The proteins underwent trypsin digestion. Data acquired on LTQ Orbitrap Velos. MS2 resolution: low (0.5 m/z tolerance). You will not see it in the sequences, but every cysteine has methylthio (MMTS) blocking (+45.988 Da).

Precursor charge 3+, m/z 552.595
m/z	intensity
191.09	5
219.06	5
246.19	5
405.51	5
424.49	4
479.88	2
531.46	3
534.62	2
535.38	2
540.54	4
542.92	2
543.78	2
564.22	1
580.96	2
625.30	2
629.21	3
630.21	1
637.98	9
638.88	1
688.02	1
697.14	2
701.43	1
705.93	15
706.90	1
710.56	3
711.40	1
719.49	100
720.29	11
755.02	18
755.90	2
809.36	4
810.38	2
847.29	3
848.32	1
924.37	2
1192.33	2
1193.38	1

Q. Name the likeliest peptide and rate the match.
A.
1. FAYNVHDPSTYDVK	0.99

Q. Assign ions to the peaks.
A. {"246.19": "y2", "625.30": "y5", "809.36": "y7", "405.51": "y7(2+)", "924.37": "y8", "531.46": "y9(2+)", "580.96": "y10(2+)", "637.98": "y11(2+)", "719.49": "y12(2+)", "755.02": "y13(2+)", "219.06": "b2", "847.29": "b7", "424.49": "b7(2+)", "705.93": "b12(2+)", "191.09": "a2", "810.38": "y7 M+1", "848.32": "b7 M+1"}

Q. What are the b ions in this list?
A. b2, b7 and b12.